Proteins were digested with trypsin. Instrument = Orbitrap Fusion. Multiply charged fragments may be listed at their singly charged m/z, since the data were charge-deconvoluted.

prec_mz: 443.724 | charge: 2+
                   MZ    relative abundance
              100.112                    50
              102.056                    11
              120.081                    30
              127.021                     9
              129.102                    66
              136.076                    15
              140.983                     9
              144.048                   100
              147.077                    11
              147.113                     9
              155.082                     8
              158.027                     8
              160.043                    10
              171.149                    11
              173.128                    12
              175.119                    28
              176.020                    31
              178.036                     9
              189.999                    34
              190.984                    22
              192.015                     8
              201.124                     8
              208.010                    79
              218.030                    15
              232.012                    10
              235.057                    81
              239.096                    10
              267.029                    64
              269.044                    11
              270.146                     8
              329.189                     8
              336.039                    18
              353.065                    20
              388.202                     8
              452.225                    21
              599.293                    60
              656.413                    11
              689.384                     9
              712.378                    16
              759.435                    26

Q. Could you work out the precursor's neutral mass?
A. (m/z − 1.00728) × 2 = 885.433 Da.

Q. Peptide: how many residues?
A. 7 residues in total.

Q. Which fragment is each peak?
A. [(599.293, "y4"), (120.081, "imm. F"), (175.119, "y1"), (452.225, "y3"), (712.378, "y5"), (136.076, "imm. Y"), (147.077, "a2"), (270.146, "b3-H2O")]

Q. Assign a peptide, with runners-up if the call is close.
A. SSIFYNR
P(correct): 95%

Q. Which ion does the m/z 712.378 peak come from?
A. Ion y5 is the peak at m/z 712.378: the last 5 residues (IFYNR), charge 1+.